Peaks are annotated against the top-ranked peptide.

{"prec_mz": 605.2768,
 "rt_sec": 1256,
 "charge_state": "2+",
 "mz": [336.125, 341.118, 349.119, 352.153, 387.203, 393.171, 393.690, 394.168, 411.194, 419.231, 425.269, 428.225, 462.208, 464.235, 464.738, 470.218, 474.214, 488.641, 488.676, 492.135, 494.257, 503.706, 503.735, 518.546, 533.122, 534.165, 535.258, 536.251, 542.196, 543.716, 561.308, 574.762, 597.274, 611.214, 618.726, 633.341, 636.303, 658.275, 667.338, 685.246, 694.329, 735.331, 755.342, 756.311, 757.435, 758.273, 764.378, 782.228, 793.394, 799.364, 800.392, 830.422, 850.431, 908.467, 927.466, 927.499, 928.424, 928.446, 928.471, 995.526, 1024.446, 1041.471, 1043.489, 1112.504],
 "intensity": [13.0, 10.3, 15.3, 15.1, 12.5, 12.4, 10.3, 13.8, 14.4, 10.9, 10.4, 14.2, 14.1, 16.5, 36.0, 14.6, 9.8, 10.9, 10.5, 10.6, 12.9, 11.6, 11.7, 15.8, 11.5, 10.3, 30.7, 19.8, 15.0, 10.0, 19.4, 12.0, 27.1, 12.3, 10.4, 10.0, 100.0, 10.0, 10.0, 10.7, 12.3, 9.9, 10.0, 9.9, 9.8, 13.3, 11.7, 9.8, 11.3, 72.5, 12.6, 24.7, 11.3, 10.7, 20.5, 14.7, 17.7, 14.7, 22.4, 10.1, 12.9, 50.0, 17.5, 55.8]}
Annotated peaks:
636.303  y5
799.364  y6
1112.504  y9
1041.471  y8
535.258  y4
411.194  b4
394.168  b4-NH3
1024.446  y8-NH3
393.171  internal-QYT
658.275  b6-NH3
Ranking:
1. PANQYTWSSR | 0.99
Modifications: none | Formula: C53H76N16O17 | Theoretical neutral mass: 1208.5574 Da | Precursor error: -15.2 ppm | Explained intensity: 33% | Backbone bonds with an ion: 5 of 9 | Peptide ends: one end was not made by the enzyme | Residues whose order the peaks leave open: N3-Q4, W7-R10

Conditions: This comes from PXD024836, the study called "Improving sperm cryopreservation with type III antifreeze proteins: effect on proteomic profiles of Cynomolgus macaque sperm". Conditions of this sample: organism: Macaca fascicularis; material: sperm. Proteins were digested with trypsin. For these measurements the instrument was timsTOF Pro.